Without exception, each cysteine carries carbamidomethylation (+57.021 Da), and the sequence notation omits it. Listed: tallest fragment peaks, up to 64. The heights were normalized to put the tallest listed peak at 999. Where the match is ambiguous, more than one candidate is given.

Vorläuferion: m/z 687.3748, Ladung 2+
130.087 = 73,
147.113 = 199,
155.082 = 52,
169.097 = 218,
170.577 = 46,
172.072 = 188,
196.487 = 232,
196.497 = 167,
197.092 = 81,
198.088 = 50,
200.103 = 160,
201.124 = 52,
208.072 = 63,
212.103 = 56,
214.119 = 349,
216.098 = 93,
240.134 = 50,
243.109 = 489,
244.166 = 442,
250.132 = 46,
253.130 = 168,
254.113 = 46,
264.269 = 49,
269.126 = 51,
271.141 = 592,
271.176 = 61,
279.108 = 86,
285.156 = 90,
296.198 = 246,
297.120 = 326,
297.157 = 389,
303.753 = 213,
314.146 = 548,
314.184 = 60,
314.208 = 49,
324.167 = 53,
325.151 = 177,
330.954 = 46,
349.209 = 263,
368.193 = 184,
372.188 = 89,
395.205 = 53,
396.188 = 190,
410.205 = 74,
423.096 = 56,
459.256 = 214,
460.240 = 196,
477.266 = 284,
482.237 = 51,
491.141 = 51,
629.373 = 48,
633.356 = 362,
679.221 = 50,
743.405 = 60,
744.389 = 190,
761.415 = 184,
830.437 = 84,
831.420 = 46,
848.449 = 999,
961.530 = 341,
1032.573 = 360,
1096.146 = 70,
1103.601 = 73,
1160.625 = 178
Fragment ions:
| m/z | ion |
|---|---|
| 147.11 | y1+ +K |
| 349.21 | y3+ +TT |
| 477.27 | y4+ +Q |
| 633.36 | y6+ +GV |
| 761.42 | y7+ +Q |
| 848.45 | y8+ +S |
| 961.53 | y9+ +I |
| 1032.57 | y10+ +A |
| 1103.60 | y11+ +A |
| 1160.63 | y12+ +G |
| 214.12 | b2+ +VN |
| 271.14 | b3+ +G |
| 130.09 | y1-NH3+ |
| 459.26 | y4-H2O+ |
| 460.24 | y4-NH3+ |
| 743.41 | y7-H2O+ |
| 744.39 | y7-NH3+ |
| 830.44 | y8-H2O+ |
| 831.42 | y8-NH3+ |
| 197.09 | b2-NH3+ |
| 253.13 | b3-H2O+ |
| 254.11 | b3-NH3+ |
| 324.17 | b4-H2O+ |
| 325.15 | b4-NH3+ |
| 395.21 | b5-H2O+ |
| 396.19 | b5-NH3+ |
| 172.07 | internal NG |
| 198.09 | internal SQ-H2O |
| 200.10 | internal GAA |
| 201.12 | internal IS |
| 216.10 | internal SQ |
| 243.11 | internal NGA |
| 285.16 | internal QGV |
| 314.15 | internal NGAA |
| 372.19 | internal SQGV |
Top hit: VNGAAISQGVQTTK
Reliability: near certain
PTMs: none; Chemical formula: C57H100N18O21; Precursor mass error: +2.9 ppm; Matched intensity: 68%; Protein: Immmunoglobulin lambda light chain variable region (IGL, A0A0A1E6L5); Protein positions: 174-187; Measured neutral mass: 1372.735 Da; Residues the ladder does not order: V1-N2, G9-V10

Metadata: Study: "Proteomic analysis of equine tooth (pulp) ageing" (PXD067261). The sample comes from Equus caballus. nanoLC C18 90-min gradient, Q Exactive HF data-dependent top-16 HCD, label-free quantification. The digest was prepared with trypsin. Instrument used: Q Exactive HF.